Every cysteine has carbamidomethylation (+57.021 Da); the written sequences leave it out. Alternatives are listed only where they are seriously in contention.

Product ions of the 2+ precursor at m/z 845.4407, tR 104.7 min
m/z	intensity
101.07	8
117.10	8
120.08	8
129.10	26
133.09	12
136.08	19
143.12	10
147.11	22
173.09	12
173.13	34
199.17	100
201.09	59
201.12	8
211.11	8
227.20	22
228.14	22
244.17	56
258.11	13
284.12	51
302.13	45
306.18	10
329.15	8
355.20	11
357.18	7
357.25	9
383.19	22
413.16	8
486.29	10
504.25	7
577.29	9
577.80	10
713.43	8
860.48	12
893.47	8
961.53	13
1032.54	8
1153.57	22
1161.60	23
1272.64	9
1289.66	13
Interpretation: AETVQEATFQVELPK, probability 99%
Modified residues: none
Formula: C75H120N18O26
Calculated mass: 1688.8621 Da
Backbone bonds with an ion: 11 of 14
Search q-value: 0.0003
Source protein: Inter-alpha-trypsin inhibitor heavy chain 4 (ITIH4, A0A8C0M760)
Neutral mass: 1688.867 Da
Matched peaks:
101.07	8	Imm-Q
117.10	8	n/a
120.08	8	Imm-F
129.10	26	y1-H2O+
133.09	12	n/a
136.08	19	n/a
143.12	10	n/a
147.11	22	y1+
173.09	12	a2+
173.13	34	int TV-CO
199.17	100	n/a
201.09	59	b2+
201.12	8	int TV
211.11	8	n/a
227.20	22	n/a
228.14	22	int VQ
244.17	56	y2+
258.11	13	int QE
284.12	51	b3-H2O+
302.13	45	b3+
306.18	10	n/a
329.15	8	int QEA
355.20	11	n/a
357.18	7	int VQE
357.25	9	y3+
383.19	22	b4-H2O+
413.16	8	n/a
486.29	10	y4+
504.25	7	n/a
577.29	9	n/a
577.80	10	n/a
713.43	8	y6+
860.48	12	y7+
893.47	8	n/a
961.53	13	y8+
1032.54	8	n/a
1153.57	22	n/a
1161.60	23	y10+
1272.64	9	y11-NH3+
1289.66	13	y11+

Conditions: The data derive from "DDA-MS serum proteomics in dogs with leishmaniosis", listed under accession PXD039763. The sample is from Canis lupus familiaris. Serum from healthy and Leishmania-infected dogs was pooled and processed by enrichment and fractionation to build a DDA spectral library for later SWATH-MS. Sample conditions: material: serum; extract: SCX elution 100 mM NH4HCO3. Digestion was done with trypsin. Run on Q Exactive.